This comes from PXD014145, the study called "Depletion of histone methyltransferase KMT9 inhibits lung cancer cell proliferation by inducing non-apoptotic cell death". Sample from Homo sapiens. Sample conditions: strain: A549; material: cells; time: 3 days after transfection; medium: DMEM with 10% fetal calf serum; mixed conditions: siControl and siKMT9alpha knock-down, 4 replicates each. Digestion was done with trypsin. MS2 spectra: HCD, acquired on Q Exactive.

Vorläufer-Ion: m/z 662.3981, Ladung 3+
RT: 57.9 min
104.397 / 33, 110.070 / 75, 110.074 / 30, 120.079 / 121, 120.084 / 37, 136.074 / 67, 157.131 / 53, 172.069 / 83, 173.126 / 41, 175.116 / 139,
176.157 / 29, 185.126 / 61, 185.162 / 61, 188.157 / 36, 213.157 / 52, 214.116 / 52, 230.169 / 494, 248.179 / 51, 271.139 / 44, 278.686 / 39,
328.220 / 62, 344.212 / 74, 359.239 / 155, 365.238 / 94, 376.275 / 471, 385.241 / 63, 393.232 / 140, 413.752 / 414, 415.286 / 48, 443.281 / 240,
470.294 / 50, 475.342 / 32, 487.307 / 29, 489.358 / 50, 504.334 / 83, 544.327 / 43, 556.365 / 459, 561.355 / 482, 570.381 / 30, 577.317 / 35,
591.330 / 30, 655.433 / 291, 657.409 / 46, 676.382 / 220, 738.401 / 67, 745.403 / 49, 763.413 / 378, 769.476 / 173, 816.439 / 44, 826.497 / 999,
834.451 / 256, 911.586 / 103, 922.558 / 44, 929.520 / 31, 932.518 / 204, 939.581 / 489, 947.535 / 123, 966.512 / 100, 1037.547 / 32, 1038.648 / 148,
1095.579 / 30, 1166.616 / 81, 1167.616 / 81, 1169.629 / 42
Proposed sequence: [TMT6plex]-NVIVNGLVLASDGQK[TMT6plex] (prob. 99%)
Mods: a TMT 6/10/11-plex tag on the N-terminus and a TMT 6/10/11-plex tag on K15; Chemical formula: C82[13C]8H155N21[15N]2O26; Calculated monoisotopic mass: 1984.1723 Da; Precursor error: +0.1 ppm; Matched intensity: 67%; Backbone bonds with an ion: 14 of 14; From protein: Isoleucine--tRNA ligase, cytoplasmic (IARS1, P41252); Location: 586-600; Species: Homo sapiens; Precursor neutral mass: 1984.172 Da; Order taken from the database: none
Interpreted peaks:
826.50: b6
230.17: intact tag
939.58: b7
561.36: y3
376.28: y1
556.37: b3
763.41: y5
655.43: b4
834.45: y6
443.28: b2
676.38: y4
769.48: b5
1038.65: b8
947.54: y7
911.59: a7
504.33: y2
344.21: b1
745.40: y5-H2O
415.29: a2
816.44: y6-H2O
271.14: int(VNG)
922.56: b7-NH3
544.33: y3-NH3
929.52: y7-H2O
487.31: y2-NH3